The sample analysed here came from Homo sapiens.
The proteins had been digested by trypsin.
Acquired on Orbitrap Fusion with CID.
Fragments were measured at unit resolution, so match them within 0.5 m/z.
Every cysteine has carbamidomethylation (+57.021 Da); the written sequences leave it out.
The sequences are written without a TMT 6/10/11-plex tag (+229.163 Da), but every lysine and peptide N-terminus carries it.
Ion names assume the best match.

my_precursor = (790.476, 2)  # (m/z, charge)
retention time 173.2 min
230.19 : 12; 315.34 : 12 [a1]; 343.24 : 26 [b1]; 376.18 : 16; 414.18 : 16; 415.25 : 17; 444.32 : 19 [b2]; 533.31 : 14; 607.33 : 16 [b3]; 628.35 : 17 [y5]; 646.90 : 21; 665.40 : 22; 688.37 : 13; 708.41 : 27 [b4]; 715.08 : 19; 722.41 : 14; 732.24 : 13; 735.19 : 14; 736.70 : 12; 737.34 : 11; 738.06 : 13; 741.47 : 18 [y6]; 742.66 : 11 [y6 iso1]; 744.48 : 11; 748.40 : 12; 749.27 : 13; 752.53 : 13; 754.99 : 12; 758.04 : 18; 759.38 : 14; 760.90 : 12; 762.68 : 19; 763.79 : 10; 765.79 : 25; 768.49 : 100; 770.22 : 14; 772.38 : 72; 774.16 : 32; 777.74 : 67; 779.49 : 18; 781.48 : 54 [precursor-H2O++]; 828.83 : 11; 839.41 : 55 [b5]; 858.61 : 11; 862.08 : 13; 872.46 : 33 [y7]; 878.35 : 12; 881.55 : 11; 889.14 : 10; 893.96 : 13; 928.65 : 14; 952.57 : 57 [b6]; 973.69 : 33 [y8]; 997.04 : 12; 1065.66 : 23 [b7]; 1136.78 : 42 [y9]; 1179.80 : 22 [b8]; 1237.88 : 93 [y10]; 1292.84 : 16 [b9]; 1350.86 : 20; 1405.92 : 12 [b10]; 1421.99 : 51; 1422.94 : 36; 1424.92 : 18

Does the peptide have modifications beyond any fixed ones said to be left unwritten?
No modification to report.

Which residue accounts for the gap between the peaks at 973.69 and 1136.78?
Observed difference: 163.09. Matching residue: tyrosine (Y). Residue mass: 163.06.

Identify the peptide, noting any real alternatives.
LTYTMILNLLR (confidence 0.99)